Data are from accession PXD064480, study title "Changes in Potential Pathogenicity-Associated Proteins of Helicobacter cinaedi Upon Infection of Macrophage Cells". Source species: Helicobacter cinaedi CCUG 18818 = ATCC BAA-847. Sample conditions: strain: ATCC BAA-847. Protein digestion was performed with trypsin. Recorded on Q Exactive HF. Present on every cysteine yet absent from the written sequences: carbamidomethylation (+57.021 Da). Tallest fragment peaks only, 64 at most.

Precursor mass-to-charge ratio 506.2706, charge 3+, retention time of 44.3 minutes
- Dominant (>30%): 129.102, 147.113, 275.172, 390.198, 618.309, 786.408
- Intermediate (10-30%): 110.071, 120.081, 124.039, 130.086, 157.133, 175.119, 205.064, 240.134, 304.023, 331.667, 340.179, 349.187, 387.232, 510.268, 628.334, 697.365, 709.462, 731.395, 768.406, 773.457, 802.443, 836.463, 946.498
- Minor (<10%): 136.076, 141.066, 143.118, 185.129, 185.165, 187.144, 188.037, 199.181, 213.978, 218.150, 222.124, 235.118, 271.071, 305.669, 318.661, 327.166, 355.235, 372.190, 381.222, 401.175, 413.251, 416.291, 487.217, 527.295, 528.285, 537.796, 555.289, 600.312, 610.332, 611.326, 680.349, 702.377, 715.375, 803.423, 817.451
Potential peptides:
1. KVNANTSAILDN[Deamidated]GAK | 0.99
Molecular formula: C63H109N19O24
Calculated mass: 1515.7893 Da
Matched intensity: 54%
Bonds covered: 10 of 14
Neutral mass: 1515.790 Da
Marked peaks: 129.10 y1-18; 618.31 y6; 390.20 y4; 275.17 y3; 147.11 y1; 786.41 b8; 731.40 y7; 130.09 y1-17; 697.37 b7-18; 768.41 b8-18; 510.27 b5-17; 349.19 b7-18(2+); 628.33 b6; 157.13 AI-28 internal; 413.25 b4; 610.33 b6-18; 487.22 y5-18; 218.15 y2; 305.67 b6-18(2+); 715.38 b7; 372.19 y4-18; 401.18 NANT internal; 527.30 b5; 185.13 AI internal